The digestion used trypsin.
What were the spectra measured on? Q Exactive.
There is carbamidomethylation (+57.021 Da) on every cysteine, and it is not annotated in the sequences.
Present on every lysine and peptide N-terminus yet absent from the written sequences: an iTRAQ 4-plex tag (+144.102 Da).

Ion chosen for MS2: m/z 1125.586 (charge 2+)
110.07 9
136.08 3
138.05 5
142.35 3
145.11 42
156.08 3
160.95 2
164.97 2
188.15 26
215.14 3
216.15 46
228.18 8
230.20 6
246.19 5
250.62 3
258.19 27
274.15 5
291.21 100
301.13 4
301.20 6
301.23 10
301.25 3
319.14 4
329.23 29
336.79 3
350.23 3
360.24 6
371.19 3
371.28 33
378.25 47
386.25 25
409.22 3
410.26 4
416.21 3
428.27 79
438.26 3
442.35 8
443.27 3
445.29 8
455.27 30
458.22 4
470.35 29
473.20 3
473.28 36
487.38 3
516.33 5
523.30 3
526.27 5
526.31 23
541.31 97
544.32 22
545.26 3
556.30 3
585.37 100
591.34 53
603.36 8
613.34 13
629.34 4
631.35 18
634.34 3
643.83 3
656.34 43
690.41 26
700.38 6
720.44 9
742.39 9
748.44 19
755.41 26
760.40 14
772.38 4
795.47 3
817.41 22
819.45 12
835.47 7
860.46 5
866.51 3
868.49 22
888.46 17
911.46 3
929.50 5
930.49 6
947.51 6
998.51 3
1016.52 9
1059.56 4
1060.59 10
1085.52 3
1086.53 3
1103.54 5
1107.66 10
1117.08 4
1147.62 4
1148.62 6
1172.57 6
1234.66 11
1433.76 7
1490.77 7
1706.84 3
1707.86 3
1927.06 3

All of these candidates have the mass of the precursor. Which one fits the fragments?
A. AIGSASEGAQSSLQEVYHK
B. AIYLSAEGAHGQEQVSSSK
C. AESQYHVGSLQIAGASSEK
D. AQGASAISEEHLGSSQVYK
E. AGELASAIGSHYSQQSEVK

Result: A, AIGSASEGAQSSLQEVYHK. A count of matched b and y ions gives 23 for A, 4 for B, 5 for C, 2 for D and 2 for E.

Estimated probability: 99%
Ions assigned: immonium H 110.07 | immonium Y 136.08 | intact tag 145.11 | a1 188.15 | b1 216.15 | y1 291.21 | YH internal 301.13 | a2 301.23 | b2 329.23 | LQE internal 371.19 | b3 386.25 | y2-18 410.26 | QSSL internal 416.21 | y2 428.27 | a4 445.29 | b4-18 455.27 | SLQE internal 458.22 | b4 473.28 | a5 516.33 | b5-18 526.31 | b5 544.32 | y3 591.34 | a6 603.36 | b6-18 613.34 | b6 631.35 | y4 690.41 | b7-18 742.39 | b7 760.40 | b8 817.41 | y5 819.45 | a9 860.46 | b9 888.46 | y6-18 929.50 | y6-17 930.49 | y6 947.51 | b10-18 998.51 | b10 1016.52 | y7 1060.59 | b11 1103.54 | precursor-17^2 1117.08 | y8 1147.62 | b12-18 1172.57 | y9 1234.66 | y11 1433.76 | y12 1490.77 | y14 1706.84